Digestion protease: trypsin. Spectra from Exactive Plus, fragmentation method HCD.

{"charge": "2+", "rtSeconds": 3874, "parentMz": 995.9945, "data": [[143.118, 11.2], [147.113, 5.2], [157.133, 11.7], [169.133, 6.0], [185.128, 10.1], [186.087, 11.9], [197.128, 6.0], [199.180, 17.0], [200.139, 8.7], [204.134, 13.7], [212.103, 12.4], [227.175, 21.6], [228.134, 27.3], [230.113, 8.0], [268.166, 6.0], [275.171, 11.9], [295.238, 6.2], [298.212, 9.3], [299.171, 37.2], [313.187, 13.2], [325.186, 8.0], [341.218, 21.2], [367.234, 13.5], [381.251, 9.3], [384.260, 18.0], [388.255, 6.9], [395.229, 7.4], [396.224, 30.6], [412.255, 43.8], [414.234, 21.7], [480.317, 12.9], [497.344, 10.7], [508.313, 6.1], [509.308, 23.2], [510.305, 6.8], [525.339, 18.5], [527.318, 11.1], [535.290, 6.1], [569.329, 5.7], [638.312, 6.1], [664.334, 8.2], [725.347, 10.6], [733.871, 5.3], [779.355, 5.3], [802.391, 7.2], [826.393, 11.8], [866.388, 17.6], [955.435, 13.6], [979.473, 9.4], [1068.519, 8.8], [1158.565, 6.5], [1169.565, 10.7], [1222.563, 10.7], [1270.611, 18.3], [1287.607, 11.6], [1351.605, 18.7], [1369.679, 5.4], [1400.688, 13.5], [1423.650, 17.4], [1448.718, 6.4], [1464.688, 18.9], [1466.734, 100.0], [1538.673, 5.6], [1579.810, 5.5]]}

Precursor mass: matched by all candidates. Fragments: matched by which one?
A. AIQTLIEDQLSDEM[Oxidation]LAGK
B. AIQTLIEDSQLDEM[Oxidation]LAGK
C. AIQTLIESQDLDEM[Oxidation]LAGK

A - AIQTLIEDQLSDEM[Oxidation]LAGK. Matches among the b and y ions: 16 for A, 14 for B and 14 for C.

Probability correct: 90%
Fragment assignments: 147.113 = y1, 204.134 = y2, 275.171 = y3, 388.255 = y4, 535.290 = y5, 664.334 = y6, 779.355 = y7, 866.388 = y8, 979.473 = y9, 1222.563 = y11, 1351.605 = y12, 1464.688 = y13, 185.128 = b2, 313.187 = b3, 414.234 = b4, 527.318 = b5, 802.391 = y8-CH4SO, 1158.565 = y11-CH4SO, 1287.607 = y12-CH4SO, 1400.688 = y13-CH4SO, 396.224 = b4-H2O, 509.308 = b5-H2O, 157.133 = a2